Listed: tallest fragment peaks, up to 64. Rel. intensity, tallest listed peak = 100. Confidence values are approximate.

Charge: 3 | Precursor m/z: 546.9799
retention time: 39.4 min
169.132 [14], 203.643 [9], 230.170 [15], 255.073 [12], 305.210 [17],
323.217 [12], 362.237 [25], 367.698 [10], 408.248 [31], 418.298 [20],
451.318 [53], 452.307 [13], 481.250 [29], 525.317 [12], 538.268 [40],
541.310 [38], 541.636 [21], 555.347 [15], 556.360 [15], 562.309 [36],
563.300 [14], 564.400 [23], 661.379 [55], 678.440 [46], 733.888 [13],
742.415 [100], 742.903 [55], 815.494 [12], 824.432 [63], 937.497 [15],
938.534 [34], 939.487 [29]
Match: [+304.2071]-GAEVYHNLK[+304.2071]
Posterior probability: 0.99
Elemental formula: C62[13C]14H121N15[15N]4O20 | Monoisotopic mass: 1637.9386 Da | Precursor error: -12.7 ppm | Bonds covered: 7 of 8 | Neutral mass: 1637.918 Da | Cleavage: one end was not made by the enzyme
Marked peaks:
169.132 [14] ?, 203.643 [9] ?, 230.170 [15] ?, 255.073 [12] ?, 305.210 [17] cleaved tag,
323.217 [12] ?, 362.237 [25] b1, 367.698 [10] ?, 408.248 [31] y4 2+, 418.298 [20] ?,
451.318 [53] y1, 452.307 [13] ?, 481.250 [29] b6 2+, 525.317 [12] ?, 538.268 [40] b7 2+,
541.310 [38] p-NH3 3+, 541.636 [21] ?, 555.347 [15] ?, 556.360 [15] ?, 562.309 [36] b3,
563.300 [14] ?, 564.400 [23] y2, 661.379 [55] b4, 678.440 [46] y3, 733.888 [13] ?,
742.415 [100] ?, 742.903 [55] ?, 815.494 [12] y4, 824.432 [63] b5, 937.497 [15] ?,
938.534 [34] ?, 939.487 [29] ?

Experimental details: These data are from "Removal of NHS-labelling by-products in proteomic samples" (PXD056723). Species listed for the study: Homo sapiens and Bos taurus. Sample details: strain: Expi293; material: cell line tryptic peptides; treatment: Tris quench. Cleaved with trypsin. Setup: Orbitrap Ascend, HCD.